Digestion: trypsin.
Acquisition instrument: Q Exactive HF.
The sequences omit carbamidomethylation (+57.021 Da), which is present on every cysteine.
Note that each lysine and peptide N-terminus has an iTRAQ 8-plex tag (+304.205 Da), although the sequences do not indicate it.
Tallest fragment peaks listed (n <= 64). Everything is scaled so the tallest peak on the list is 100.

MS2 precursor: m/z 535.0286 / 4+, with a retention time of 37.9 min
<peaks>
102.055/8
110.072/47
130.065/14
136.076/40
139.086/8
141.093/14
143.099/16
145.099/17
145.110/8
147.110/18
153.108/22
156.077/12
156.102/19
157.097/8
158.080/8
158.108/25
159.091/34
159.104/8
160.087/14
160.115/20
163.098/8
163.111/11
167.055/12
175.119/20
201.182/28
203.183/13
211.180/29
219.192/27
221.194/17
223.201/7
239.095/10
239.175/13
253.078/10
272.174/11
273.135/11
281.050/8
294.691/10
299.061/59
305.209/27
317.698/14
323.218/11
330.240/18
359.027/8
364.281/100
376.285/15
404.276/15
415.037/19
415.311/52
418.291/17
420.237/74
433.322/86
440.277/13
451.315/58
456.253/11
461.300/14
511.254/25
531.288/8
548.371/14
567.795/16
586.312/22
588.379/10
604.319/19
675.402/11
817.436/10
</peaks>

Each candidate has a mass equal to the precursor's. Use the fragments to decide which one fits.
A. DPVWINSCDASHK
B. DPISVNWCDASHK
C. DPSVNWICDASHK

Answer: C
The number of matched b and y ions is 6 for A, 6 for B and 9 for C.

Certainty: 0.99
Fragment ions:
420.237  b1
451.315  y1
110.072  immonium H
159.091  immonium W
305.209  tag ion
511.254  y6^2+
586.312  b3-18
604.319  b3
567.795  y7^2+
675.402  y3
588.379  y2
817.436  b5
294.691  y2^2+